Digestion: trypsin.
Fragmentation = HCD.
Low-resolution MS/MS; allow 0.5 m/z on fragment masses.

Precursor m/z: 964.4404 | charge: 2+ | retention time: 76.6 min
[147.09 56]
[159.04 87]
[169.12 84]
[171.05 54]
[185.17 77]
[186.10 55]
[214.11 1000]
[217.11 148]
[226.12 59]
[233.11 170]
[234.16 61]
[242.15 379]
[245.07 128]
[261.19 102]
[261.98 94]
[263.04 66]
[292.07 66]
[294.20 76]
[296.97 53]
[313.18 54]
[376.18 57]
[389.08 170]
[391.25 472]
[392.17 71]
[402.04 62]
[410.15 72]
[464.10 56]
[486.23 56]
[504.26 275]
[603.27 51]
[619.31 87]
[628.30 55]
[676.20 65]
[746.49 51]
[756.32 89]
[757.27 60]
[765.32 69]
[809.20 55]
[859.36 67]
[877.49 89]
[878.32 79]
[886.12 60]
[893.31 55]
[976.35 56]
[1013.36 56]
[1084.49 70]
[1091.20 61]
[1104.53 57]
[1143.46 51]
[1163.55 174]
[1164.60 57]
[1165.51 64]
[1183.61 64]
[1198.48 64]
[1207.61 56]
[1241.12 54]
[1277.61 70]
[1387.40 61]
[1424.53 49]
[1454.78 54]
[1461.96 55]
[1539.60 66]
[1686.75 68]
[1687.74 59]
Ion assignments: 214.11 (a2), 391.25 (y3), 242.15 (b2), 504.26 (b4 or y4), 1163.55 (y10), 389.08 (b3), 877.49 (y7), 619.31 (y5), 294.20 (y2), 392.17 (y3 iso1), 1277.61 (y11), 765.32 (b6), 1686.75 (y14), 859.36 (y7-H2O), 1539.60 (y13), 1687.74 (y14 iso1), 1164.60 (y10 iso1), 147.09 (y1), 486.23 (b4-H2O), 1424.53 (b12)
Proposed sequence: [Carbamidomethyl]-ALFDFNGNDEEDLPFK (0.70)